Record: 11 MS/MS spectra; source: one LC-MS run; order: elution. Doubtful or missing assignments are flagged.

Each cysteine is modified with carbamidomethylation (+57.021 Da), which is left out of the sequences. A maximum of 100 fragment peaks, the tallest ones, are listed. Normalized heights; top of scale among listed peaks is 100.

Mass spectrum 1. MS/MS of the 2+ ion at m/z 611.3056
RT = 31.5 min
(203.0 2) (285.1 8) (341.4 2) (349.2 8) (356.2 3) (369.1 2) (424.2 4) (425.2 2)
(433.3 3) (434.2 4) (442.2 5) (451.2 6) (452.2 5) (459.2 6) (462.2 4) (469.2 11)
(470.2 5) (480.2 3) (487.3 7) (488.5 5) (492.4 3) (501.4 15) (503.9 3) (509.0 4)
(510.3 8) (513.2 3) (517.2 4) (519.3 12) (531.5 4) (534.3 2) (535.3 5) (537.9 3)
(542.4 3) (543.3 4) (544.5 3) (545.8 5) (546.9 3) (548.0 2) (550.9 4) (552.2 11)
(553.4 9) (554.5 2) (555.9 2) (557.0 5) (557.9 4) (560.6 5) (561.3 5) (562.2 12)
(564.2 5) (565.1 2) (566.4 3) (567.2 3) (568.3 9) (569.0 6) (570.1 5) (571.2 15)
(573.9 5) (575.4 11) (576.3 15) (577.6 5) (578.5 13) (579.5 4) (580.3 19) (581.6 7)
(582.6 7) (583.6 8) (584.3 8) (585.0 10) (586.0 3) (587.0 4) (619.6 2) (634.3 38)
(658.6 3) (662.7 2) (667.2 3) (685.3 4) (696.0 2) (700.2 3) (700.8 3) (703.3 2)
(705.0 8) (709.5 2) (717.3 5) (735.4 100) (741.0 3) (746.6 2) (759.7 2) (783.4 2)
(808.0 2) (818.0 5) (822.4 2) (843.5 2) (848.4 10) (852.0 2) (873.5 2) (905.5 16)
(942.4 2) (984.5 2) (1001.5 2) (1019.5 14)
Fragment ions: y3 +SSR = 349.2; y4 +L = 462.2; y5 +G = 519.3; y6 +N[Deamidated] = 634.3; y7 +T = 735.4; y8 +L = 848.4; y9 +G = 905.5; y10 +N = 1019.5; b2 +TT = 203.0; b5 +NGL = 487.3; b7 +TN[Deamidated] = 703.3; b9 +GL = 873.5; y7-H2O = 717.3; y10-H2O = 1001.5; b4-H2O = 356.2; b5-H2O = 469.2; b6-NH3 = 571.2; b7-H2O = 685.3; b10-H2O = 942.4; y5-H2O or y10-H2O²⁺ = 501.4
Shortlist:
  TTNGLTN[Deamidated]GLSSR - almost certain
Mass error: -2.5 ppm

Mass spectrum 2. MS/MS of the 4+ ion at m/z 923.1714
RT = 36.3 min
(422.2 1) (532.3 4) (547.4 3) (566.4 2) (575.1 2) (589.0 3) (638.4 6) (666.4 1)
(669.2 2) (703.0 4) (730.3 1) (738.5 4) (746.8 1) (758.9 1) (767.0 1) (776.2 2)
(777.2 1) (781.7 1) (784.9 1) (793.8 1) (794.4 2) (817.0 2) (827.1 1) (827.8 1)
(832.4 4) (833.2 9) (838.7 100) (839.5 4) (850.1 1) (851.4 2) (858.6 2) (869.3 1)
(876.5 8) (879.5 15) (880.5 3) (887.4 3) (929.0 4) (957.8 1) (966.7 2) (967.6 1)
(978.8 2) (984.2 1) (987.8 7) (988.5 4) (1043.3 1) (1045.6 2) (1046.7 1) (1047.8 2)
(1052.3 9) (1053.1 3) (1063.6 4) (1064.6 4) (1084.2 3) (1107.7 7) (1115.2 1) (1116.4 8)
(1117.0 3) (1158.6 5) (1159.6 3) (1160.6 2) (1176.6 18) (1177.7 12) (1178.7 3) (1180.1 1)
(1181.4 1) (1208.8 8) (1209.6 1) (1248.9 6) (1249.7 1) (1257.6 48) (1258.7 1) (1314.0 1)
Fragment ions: y5 = 547.4; y13²⁺ = 703.0; y20²⁺ = 1116.4; y23²⁺ +PGQ = 1257.6; y23³⁺ = 838.7; y24³⁺ +I = 876.5; b7 = 794.4; b10 +GPD = 1063.6; b10²⁺ = 532.3; b11 +I = 1176.6; b11²⁺ = 589.0; b18²⁺ = 966.7; b11-H2O = 1158.6; y19²⁺ or y29³⁺ = 1052.3; b10+i = 1064.6; b11+i = 1177.7
Shortlist:
  EGPRPEQGPDIPGQQEESPQ[Deamidated]QEPSSERGDSVGER - less likely
  EGPRPEQGPDIPGQQEESPQQEPSSERGDSVGER via the M+1 peak - less likely
  EGPRPEQGPDIPGQQEESPQQ[Deamidated]EPSSERGDSVGER - less likely
  EGPRPEQGPDIPGQQ[Deamidated]EESPQQEPSSERGDSVGER - less likely

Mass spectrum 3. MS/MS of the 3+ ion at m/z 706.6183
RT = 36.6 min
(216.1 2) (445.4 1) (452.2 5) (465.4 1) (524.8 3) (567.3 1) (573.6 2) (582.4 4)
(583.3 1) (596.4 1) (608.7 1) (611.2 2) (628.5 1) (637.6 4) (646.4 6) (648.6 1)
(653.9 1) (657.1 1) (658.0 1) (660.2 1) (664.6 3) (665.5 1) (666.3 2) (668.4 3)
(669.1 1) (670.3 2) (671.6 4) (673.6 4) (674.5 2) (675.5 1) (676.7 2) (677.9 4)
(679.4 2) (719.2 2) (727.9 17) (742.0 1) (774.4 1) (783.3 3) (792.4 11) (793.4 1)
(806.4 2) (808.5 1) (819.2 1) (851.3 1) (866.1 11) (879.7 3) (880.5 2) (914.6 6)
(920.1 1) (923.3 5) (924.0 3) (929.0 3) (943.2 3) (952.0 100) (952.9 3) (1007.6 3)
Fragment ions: y4 = 452.2; y9²⁺ = 524.8; y10²⁺ +D = 582.4; y12²⁺ +YQ = 727.9; y13²⁺ +E = 792.4; y14²⁺ +F = 866.1; y15²⁺ +S[Formyl] = 923.3; y16²⁺ +G = 952.0; y17³⁺ +Q = 677.9; y13-H2O²⁺ = 783.3
Shortlist:
  SQGS[Formyl]FEYQDTQDHDYGGR - highly likely
Mass error: -1.3 ppm

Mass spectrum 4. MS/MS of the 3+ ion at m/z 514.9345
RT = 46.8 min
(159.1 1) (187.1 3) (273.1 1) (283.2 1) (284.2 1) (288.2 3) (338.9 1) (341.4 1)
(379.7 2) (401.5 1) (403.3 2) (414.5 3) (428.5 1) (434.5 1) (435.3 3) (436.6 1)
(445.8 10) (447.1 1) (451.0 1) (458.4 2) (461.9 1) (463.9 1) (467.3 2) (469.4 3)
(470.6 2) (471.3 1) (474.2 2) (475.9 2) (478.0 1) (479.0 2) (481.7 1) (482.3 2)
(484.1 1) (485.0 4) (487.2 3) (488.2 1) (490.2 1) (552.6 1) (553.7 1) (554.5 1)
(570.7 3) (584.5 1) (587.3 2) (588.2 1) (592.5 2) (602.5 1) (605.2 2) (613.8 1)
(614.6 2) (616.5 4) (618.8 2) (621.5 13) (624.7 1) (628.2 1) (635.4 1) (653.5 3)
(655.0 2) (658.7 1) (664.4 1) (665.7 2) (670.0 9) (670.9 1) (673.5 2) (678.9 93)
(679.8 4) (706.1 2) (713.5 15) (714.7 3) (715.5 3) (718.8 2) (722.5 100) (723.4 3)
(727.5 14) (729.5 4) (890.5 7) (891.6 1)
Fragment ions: y2 +IR = 288.2; y7 = 890.5; y7²⁺ = 445.8; y9²⁺ +IH = 570.7; y10²⁺ +T = 621.5; y11²⁺ +D = 678.9; y12²⁺ +S = 722.5; b2 +VS = 187.1; b6 = 653.5; y11-H2O²⁺ = 670.0; y12-H2O²⁺ = 713.5; y7+i = 891.6
Shortlist:
  VSDTIHPNN[Deamidated]YLIR - highly likely
  VSDTIHPN[Deamidated]NYLIR - less likely
The peaks do not settle the modification site.
Mass error: -1.4 ppm

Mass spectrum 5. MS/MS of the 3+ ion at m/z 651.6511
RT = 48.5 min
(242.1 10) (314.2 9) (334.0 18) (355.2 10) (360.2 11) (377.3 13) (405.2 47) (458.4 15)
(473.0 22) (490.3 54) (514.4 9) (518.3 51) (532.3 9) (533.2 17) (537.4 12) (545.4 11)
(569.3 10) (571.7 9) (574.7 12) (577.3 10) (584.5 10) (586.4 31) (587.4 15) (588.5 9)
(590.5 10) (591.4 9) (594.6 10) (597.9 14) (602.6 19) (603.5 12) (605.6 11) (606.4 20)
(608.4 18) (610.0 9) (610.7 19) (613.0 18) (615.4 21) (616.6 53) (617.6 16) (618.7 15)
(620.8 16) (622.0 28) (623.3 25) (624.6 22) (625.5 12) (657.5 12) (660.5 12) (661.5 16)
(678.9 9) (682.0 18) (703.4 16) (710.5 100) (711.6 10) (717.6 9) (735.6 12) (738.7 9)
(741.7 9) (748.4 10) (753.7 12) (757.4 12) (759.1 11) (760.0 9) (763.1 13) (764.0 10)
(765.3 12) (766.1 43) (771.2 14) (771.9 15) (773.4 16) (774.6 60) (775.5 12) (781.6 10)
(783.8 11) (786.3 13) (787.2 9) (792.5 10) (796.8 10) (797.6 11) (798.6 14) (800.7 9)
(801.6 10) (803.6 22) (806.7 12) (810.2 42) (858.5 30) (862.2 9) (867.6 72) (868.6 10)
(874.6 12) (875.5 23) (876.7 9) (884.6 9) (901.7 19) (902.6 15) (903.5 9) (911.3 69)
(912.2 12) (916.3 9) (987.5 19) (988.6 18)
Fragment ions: y4 = 458.4; y5 +Q = 586.4; y6 +A = 657.5; y8 +DE = 901.7; y12²⁺ = 682.0; y13²⁺ +G = 710.5; y15²⁺ +AQ[Deamidated] = 810.2; y17²⁺ +SD = 911.3; b3 +MSD = 334.0; b4 +A = 405.2; b11²⁺ = 584.5; b14²⁺ +EAQ = 748.4; b15²⁺ +A = 783.8; y5+i = 587.4
Shortlist:
  MSDAQ[Deamidated]GGYKLDEAQAVLR - highly likely
Mass error: +0.3 ppm

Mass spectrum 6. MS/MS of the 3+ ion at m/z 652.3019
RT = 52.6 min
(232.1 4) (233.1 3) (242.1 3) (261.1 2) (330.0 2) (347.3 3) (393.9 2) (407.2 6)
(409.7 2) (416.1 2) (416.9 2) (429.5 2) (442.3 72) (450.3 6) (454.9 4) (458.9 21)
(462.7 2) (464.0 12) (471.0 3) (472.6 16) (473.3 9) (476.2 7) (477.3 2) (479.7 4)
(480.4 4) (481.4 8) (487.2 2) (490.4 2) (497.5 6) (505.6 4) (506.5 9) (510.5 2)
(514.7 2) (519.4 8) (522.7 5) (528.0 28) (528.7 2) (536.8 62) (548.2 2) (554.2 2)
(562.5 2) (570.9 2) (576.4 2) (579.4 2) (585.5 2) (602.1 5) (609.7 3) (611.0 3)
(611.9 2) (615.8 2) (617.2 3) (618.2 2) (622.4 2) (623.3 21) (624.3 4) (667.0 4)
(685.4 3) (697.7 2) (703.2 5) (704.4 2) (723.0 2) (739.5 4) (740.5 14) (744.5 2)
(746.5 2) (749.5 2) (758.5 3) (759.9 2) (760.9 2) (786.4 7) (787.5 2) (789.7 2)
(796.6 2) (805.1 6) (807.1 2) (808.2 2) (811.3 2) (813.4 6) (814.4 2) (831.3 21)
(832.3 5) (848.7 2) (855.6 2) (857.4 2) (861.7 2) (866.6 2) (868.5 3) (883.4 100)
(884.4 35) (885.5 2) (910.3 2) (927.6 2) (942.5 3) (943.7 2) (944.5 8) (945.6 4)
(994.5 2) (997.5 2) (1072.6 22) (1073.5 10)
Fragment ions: y2 +GR = 232.1; y3 +N[Deamidated] = 347.3; y4 +E = 476.2; y5 +F = 623.3; y7 +PY = 883.4; y7²⁺ = 442.3; y8²⁺ +Q = 506.5; b6 = 703.2; b7 +Q = 831.3; b8 +L = 944.5; b8²⁺ = 472.6; b9 +Q = 1072.6; b9²⁺ = 536.8; b12²⁺ +PYF = 740.5; b8-H2O²⁺ = 464.0; b9-H2O²⁺ = 528.0; y4+i = 477.3; y5+i = 624.3; b6+i = 704.4; b7+i = 832.3; y7+i = 884.4; b8+i = 945.6; b9+i = 1073.5
Shortlist:
  SDYHVTQLQPYFEN[Deamidated]GR - highly likely
Mass error: -0.9 ppm

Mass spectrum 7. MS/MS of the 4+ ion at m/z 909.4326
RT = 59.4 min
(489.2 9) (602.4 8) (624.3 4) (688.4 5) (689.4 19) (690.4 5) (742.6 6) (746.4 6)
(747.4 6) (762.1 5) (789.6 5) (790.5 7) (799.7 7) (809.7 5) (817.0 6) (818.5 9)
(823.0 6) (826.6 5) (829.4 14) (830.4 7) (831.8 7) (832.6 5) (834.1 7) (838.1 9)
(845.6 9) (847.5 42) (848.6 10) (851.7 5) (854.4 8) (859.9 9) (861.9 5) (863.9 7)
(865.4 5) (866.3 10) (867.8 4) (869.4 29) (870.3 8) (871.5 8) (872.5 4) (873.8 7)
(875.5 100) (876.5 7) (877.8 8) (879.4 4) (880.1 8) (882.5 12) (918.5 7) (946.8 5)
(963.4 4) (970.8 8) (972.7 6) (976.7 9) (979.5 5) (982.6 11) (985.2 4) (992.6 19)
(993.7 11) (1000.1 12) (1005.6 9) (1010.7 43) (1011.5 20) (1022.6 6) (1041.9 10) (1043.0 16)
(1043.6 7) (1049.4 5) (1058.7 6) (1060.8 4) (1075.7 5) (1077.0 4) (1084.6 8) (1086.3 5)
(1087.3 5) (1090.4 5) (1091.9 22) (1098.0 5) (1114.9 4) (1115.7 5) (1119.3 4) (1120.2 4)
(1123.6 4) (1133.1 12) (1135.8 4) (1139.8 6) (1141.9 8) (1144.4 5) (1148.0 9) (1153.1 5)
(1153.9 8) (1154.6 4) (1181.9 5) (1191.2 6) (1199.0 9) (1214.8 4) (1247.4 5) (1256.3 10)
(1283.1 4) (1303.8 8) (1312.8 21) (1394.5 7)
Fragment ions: y4 = 489.2; y5 +I = 602.4; y6 +S = 689.4; y7 +T = 790.5; y8 +G = 847.5; y9 +Y = 1010.7; y10 +L = 1123.6; y18²⁺ = 1000.1; b13²⁺ = 818.5; b19²⁺ = 1141.9; b20²⁺ +D = 1199.0; b21²⁺ +N = 1256.3; b21³⁺ = 838.1; b22²⁺ +L = 1312.8; b22³⁺ = 875.5; b25³⁺ +YGT = 982.6; b28³⁺ +SIQ = 1091.9; y8-H2O = 829.4; y9-H2O = 992.6; b22-H2O²⁺ = 1303.8; y6+i = 690.4; y8+i = 848.6; y9-H2O+i = 993.7; y9+i = 1011.5
Shortlist:
  EQM[Oxidation]EKDIQDNKFIEAGQFNDNLYGTSIQSVR via the M+1 peak - almost certain

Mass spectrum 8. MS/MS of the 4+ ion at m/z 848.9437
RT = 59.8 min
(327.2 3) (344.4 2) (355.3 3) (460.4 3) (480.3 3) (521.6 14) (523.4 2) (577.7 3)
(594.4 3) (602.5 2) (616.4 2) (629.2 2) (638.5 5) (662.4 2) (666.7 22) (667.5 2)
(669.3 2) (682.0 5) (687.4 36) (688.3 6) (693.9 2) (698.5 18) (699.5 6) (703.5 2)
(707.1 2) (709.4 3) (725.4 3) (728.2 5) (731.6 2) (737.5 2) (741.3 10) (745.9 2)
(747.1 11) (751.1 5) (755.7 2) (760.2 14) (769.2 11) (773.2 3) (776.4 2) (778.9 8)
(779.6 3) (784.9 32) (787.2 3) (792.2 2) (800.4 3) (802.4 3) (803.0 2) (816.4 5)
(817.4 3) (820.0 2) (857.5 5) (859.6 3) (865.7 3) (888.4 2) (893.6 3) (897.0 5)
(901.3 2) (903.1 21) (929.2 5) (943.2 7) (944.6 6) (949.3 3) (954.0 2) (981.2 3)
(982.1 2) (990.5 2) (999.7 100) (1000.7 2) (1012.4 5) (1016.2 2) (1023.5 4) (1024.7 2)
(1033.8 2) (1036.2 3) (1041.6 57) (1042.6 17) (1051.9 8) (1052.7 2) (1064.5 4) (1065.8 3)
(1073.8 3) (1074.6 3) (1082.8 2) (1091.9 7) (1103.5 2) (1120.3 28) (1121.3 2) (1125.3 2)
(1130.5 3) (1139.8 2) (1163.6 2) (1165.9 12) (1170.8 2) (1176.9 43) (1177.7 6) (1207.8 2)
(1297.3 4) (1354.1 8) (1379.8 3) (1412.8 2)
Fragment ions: y7 = 687.4; y8 +L = 800.4; y9 +G = 857.5; y10 +S = 944.6; y11 +P = 1041.6; y11²⁺ = 521.6; y15²⁺ = 698.5; y20²⁺ = 929.2; y22²⁺ +SS = 1016.2; b15²⁺ = 769.2; b19²⁺ = 943.2; b20²⁺ +L = 999.7; b23²⁺ +PSG = 1120.3; b23³⁺ = 747.1; b24²⁺ +L = 1176.9; b24³⁺ = 784.9; b27²⁺ +PSG = 1297.3; b28³⁺ +L = 903.1; b15-H2O²⁺ = 760.2; y7+i = 688.3; y11+i = 1042.6
Shortlist:
  RLNN[Deamidated]LSPASHLASSSPPPGLPSGLPSGLPSGSPSR - about even
  RLN[Deamidated]NLSPASHLASSSPPPGLPSGLPSGLPSGSPSR - about even
The peaks do not settle the modification site.

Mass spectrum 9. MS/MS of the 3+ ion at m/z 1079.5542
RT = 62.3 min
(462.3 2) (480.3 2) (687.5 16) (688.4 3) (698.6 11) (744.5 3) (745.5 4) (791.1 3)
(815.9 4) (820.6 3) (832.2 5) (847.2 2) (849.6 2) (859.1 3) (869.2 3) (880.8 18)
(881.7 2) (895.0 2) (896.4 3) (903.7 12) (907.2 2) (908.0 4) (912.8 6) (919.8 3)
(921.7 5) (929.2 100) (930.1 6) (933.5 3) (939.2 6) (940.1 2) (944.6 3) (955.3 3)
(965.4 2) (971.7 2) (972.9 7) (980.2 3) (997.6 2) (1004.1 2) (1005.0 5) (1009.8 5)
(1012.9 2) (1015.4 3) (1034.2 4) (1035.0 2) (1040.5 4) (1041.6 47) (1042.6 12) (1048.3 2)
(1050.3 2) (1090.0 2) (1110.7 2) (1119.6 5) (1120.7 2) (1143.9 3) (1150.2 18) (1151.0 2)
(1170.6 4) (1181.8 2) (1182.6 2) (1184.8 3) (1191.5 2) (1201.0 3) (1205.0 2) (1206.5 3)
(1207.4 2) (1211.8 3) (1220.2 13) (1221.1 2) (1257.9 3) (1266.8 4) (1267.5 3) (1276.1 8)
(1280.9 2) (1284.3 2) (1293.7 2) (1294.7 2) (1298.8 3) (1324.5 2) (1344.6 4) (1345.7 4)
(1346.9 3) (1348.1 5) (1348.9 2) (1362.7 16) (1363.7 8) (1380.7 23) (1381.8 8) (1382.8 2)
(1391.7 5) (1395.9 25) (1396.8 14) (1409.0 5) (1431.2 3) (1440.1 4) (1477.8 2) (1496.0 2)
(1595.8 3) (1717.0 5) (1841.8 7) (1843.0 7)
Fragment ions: y7 = 687.5; y10 +SGL = 944.6; y11 +P = 1041.6; y14 +SGL = 1298.8; y15 +P = 1395.9; y15²⁺ = 698.6; y18²⁺ +PGL = 832.2; y19²⁺ +P = 880.8; y20²⁺ +P = 929.2; y26²⁺ = 1220.2; b11 = 1119.6; b13 +SS = 1293.7; b14 +S = 1380.7; b15 +P = 1477.8; b27²⁺ = 1276.1; b14-H2O = 1362.7; y7+i = 688.4; y11+i = 1042.6; b11+i = 1120.7; b13+i = 1294.7; b14+i = 1381.8; y15+i = 1396.8
Shortlist:
  LN[Deamidated]NLSPASHLASSSPPPGLPSGLPSGLPSGSPSR - about even
  LNN[Deamidated]LSPASHLASSSPPPGLPSGLPSGLPSGSPSR - less likely
The peaks do not settle the modification site.

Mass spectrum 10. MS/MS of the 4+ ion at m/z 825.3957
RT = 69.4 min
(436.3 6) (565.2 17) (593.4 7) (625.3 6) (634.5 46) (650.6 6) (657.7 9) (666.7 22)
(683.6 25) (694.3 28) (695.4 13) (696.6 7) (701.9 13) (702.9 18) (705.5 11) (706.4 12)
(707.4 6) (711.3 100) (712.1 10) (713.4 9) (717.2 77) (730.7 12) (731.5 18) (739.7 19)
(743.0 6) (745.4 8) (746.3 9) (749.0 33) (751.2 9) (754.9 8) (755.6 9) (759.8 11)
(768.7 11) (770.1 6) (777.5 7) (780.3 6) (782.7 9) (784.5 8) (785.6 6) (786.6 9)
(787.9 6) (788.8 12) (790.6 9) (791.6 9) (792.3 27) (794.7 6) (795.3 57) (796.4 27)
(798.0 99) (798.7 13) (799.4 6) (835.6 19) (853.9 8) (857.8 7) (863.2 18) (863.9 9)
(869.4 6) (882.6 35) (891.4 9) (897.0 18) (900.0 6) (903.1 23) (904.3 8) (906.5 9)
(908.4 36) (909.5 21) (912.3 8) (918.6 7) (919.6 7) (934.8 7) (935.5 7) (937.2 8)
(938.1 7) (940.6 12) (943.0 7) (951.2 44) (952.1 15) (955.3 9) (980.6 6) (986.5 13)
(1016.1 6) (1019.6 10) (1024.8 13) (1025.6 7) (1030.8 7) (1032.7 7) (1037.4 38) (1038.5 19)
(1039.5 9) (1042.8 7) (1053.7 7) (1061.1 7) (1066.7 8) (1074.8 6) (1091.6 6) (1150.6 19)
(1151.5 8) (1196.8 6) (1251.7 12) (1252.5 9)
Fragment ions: y3 +NFR = 436.3; y4 +E = 565.2; y5 +E = 694.3; y6 +T = 795.3; y7 +L = 908.4; y8 +E = 1037.4; y9 +I = 1150.6; y10 +T = 1251.7; y15²⁺ = 897.0; y18²⁺ +GN[Deamidated]R = 1061.1; b5 = 593.4; b6 +L = 706.4; b9 +QQE = 1091.6; b14²⁺ = 782.7; b16²⁺ +AE = 882.6; b17²⁺ +H = 951.2; b17³⁺ = 634.5; b19³⁺ +FT = 717.2; b21³⁺ +IE = 798.0; y7-NH3 = 891.4; y5+i = 695.4; b6+i = 707.4; y6+i = 796.4; y7+i = 909.5; y8+i = 1038.5; y9+i = 1151.5
Shortlist:
  DLNHLLQQESGN[Deamidated]RGAEHFTIELTEENFR - about even
  DLNHLLQQESGNR[Deamidated]GAEHFTIELTEENFR - less likely
  DLNHLLQ[Deamidated]QESGNRGAEHFTIELTEENFR - less likely
  DLN[Deamidated]HLLQQESGNRGAEHFTIELTEENFR - less likely
The peaks do not settle the modification site.

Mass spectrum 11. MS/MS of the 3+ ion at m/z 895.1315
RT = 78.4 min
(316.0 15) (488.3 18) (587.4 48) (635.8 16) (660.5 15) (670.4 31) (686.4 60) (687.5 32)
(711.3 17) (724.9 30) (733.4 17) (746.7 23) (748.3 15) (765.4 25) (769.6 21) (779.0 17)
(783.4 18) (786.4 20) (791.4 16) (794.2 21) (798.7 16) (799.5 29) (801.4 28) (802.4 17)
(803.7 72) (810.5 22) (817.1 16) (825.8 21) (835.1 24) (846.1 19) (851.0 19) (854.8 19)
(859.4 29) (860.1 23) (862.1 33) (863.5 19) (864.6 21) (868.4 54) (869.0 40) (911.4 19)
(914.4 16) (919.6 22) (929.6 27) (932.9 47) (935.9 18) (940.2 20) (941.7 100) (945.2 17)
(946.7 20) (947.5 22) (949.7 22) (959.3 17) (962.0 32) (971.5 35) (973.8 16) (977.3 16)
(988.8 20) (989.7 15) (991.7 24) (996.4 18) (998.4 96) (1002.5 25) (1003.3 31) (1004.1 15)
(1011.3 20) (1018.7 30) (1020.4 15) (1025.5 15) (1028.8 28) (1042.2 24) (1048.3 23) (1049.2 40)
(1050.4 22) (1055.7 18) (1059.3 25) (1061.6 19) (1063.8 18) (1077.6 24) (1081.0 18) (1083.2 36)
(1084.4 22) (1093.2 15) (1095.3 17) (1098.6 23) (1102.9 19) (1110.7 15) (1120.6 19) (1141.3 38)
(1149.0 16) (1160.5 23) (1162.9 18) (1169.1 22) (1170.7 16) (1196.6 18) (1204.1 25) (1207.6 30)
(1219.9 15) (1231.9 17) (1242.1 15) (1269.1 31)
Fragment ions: y4 = 488.3; y5 +V = 587.4; y6 +V = 686.4; y7 +I = 799.5; y8 +F = 946.7; y9 +D = 1061.6; y15²⁺ = 803.7; y17²⁺ +LY = 941.7; y18²⁺ +I = 998.4; y21²⁺ +DGL = 1141.3; b8 = 801.4; b9 +L = 914.4; b10 +Y = 1077.6; b20²⁺ = 1049.2; b21²⁺ +V = 1098.6; b23²⁺ +EL = 1219.9; b24²⁺ +V = 1269.1; y6+i = 687.5; b8+i = 802.4
Shortlist:
  TTSLDGLILYN[Deamidated]SGDGNDFIVVELVK - about even
  TTSLDGLILYNSGDGN[Deamidated]DFIVVELVK - about even
  TTSLDGLILYNSGDGNDFIVVELVK via the M+1 peak - less likely

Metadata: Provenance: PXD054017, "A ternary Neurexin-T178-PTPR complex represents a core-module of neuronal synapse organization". Organisms in this study: Mus musculus and Rattus norvegicus. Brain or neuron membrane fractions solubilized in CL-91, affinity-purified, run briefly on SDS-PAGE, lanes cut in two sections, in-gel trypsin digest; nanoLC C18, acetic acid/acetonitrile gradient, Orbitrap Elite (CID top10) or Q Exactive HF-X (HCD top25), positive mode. Experimental condition: material: brain membrane fraction; treatment: affinity purification with anti-NRX1A; method: Orbitrap Elite, CID top10. Digestion enzyme: trypsin. The data were collected using CID fragmentation. Fragment m/z values are accurate only to about 0.5.